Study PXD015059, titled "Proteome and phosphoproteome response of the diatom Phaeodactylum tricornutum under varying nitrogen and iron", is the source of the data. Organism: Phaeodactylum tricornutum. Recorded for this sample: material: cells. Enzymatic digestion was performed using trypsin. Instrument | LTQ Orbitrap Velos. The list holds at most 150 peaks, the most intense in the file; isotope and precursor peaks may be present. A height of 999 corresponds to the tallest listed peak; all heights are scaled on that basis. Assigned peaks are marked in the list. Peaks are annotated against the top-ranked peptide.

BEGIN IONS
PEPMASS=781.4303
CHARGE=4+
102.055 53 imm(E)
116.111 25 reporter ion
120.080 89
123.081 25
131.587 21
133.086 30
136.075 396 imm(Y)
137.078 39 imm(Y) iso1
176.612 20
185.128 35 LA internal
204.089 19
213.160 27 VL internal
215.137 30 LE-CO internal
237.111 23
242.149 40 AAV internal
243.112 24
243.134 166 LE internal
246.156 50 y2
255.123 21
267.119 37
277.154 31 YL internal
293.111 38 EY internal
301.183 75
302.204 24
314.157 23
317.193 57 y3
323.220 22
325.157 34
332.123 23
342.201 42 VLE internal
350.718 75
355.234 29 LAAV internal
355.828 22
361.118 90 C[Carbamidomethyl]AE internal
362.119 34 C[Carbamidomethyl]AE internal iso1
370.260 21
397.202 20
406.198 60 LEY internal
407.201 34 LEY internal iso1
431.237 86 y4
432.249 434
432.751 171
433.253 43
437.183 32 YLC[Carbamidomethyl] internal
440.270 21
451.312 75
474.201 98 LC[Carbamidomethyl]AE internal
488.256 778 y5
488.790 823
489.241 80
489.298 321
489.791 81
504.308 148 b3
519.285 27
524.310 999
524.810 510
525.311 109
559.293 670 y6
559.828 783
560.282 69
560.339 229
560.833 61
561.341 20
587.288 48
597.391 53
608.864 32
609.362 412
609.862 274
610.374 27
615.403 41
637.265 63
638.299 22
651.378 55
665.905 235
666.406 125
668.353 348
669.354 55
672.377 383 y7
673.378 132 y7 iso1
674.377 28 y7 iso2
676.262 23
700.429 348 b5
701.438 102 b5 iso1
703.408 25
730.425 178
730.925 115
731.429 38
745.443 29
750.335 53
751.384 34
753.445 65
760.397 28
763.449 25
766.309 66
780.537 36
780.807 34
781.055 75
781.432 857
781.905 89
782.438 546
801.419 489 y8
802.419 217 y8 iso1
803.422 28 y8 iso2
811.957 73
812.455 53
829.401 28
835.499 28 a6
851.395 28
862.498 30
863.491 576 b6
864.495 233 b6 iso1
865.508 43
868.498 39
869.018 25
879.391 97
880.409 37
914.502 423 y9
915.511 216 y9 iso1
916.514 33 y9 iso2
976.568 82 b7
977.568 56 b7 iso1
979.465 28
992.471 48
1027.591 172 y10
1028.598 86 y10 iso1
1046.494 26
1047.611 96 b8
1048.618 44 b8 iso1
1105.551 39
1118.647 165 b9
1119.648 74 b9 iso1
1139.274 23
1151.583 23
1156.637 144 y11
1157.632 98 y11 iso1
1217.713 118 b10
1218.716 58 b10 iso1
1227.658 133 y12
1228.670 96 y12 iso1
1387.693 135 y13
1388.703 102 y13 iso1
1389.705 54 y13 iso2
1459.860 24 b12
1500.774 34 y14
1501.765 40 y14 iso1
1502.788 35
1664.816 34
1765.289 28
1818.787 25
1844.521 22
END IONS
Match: [iTRAQ8plex]-AGAPVYLAAVLEYLC[Carbamidomethyl]AEILELAGNAAR
How sure: 99%
PTMs: an iTRAQ 8-plex tag on the N-terminus and carbamidomethylation on C15
Monoisotopic mass: 3121.6789 Da
Intensity explained: 44%
Cleavages seen: 21 of 26
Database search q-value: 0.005
Protein match: Histone H2A (PTTT1_LOCUS54845, A0A8J9X9J9)
Position in protein: 47-73
Observed mass: 3121.692 Da
Order not fixed by the main ion series: A1-A3, P4-V5, L11-E12, A26-R27